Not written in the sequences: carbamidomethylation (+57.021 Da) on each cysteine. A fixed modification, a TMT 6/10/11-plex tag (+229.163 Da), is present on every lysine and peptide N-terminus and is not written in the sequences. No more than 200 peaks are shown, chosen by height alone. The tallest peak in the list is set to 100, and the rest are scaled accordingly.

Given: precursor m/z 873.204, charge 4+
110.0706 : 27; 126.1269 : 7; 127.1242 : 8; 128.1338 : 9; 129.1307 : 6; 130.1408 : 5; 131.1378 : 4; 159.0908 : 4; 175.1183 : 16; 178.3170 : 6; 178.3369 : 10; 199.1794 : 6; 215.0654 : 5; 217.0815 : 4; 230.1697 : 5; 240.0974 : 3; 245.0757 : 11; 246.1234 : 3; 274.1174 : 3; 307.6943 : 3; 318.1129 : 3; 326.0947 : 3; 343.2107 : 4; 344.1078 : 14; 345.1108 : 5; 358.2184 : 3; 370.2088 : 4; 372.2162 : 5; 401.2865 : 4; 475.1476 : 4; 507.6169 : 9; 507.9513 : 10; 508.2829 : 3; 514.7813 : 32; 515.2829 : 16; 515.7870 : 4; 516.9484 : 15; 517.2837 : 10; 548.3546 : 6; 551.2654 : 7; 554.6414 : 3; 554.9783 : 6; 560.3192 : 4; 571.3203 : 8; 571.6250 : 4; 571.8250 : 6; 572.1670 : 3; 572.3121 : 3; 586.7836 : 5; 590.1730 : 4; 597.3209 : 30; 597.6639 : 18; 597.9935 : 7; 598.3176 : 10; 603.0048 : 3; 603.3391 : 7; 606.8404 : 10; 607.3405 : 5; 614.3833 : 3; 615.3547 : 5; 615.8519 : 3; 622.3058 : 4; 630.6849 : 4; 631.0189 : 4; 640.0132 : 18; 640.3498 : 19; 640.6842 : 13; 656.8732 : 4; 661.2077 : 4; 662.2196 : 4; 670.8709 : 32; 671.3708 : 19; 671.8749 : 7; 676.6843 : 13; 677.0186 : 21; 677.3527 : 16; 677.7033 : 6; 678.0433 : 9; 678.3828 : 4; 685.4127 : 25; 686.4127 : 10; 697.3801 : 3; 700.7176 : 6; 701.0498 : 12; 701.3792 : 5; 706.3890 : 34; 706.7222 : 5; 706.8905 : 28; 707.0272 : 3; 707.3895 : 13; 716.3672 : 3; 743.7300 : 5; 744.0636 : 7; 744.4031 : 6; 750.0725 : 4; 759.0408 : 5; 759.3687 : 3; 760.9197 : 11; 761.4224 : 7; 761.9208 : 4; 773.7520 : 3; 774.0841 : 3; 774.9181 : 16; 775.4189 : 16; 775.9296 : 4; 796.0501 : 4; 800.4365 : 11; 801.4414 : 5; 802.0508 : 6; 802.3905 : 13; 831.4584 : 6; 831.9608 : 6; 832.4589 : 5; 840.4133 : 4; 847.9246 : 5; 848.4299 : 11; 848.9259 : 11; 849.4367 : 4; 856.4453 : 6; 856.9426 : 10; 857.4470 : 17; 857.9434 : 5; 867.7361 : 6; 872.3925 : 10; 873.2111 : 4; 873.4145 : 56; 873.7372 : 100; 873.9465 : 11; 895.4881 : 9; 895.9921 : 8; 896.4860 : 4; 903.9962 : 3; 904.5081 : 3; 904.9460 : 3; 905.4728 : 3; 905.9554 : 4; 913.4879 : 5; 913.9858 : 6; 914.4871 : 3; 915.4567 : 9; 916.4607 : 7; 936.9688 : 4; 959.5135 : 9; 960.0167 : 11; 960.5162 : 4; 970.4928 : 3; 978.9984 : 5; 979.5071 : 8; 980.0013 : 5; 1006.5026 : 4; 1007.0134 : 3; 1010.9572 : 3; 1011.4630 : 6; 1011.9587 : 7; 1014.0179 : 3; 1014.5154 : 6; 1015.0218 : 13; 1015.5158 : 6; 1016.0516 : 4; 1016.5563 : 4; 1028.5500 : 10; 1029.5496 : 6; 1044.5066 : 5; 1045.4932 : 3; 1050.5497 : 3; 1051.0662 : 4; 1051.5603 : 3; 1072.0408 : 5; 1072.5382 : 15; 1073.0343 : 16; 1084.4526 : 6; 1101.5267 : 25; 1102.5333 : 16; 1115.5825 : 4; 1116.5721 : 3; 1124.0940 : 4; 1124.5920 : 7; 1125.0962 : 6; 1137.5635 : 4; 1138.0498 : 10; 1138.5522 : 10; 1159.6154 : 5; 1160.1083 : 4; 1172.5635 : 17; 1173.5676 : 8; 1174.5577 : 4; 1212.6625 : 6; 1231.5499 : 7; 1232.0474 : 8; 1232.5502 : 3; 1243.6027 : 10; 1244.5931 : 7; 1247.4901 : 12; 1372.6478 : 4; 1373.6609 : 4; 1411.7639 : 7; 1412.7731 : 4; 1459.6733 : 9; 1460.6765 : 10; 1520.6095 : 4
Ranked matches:
* RVEELGDLAQAHIQQLSEAAGEDDHFLIR (99%)
PTMs: only the fixed ones | Elemental formula: C148[13C]4H242N43[15N]O50 | Share of listed intensity explained: 50% | Bonds covered: 23 of 28 | From protein: RAB7A-interacting MON1-CCZ1 complex subunit 1 (RIMOC1, A6NDU8) | Organism: Homo sapiens | Residues the ladder does not order: R1-E3, L5-D7
Peaks accounted for:
706.3890  b11(2+)
514.7813  b7(2+)
670.8709  b10(2+)
597.3209  b14(3+)
706.8905  b11(2+)+i
110.0706  H immonium
685.4127  y5
1101.5267  y9
640.3498  b15(3+)+i
671.3708  b10(2+)+i
640.0132  b15(3+)
1172.5635  y10
774.9181  b12(2+)
515.2829  b7(2+)+i
775.4189  b12(2+)+i
1102.5333  y9+i
175.1183  y1
516.9484  b12(3+)
640.6842  b15(3+)+2i
707.3895  b11(2+)+2i
960.0167  b15(2+)+i
800.4365  y6
245.0757  int. ED
686.4127  y5+i
1028.5500  b7
517.2837  b12(3+)+i
606.8404  b9(2+)
1460.6765  y13+i
1243.6027  y11
128.1338  tag reporter
895.4881  b14(2+)
1459.6733  y13
959.5135  b15(2+)
915.4567  y7
678.0433  b16(3+)+i
1173.5676  y10+i
571.3203  b8(2+)
127.1242  tag reporter
895.9921  b14(2+)+i
126.1269  tag reporter
1411.7639  b11
671.8749  b10(2+)+2i
916.4607  y7+i
551.2654  y9(2+)
1124.5920  b18(2+)+i
1212.6625  b9
548.3546  y4
129.1307  tag reporter
831.4584  b13(2+)
677.7033  b16(3+)
571.8250  b8(2+)+i
1029.5496  b7+i
1125.0962  b18(2+)+2i
831.9608  b13(2+)+i
554.9783  b13(3+)+i
801.4414  y6+i
230.1697  intact tag
586.7836  y10(2+)
607.3405  b9(2+)+i
1044.5066  y8
372.2162  b4(2+)
130.1408  tag reporter
1159.6154  b19(2+)
832.4589  b13(2+)+2i
1373.6609  y12+i
1372.6478  y12
1160.1083  b19(2+)+i
1412.7731  b11+i
343.2107  y5(2+)
1016.5563  b16(2+)+i
1051.0662  b17-NH3(2+)
1016.0516  b16(2+)
217.0815  int. SE
896.4860  b14(2+)+2i
401.2865  y3
370.2088  int. IQQ
131.1378  tag reporter
1115.5825  b18-NH3(2+)
960.5162  b15(2+)+2i
678.3828  b16(3+)+2i
622.3058  y11(2+)
515.7870  b7(2+)+2i
1124.0940  b18(2+)
554.6414  b13(3+)
697.3801  b11-H2O(2+)
307.6943  b3(2+)
614.3833  b3
1051.5603  b17-NH3(2+)+i

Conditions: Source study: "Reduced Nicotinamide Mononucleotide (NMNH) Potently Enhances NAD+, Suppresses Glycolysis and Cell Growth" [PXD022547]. The sample derives from Homo sapiens. Experimental condition: material: cultured cells. Proteins were subjected to digestion with trypsin. Instrument used: Orbitrap Fusion Lumos. Fragmentation used: HCD.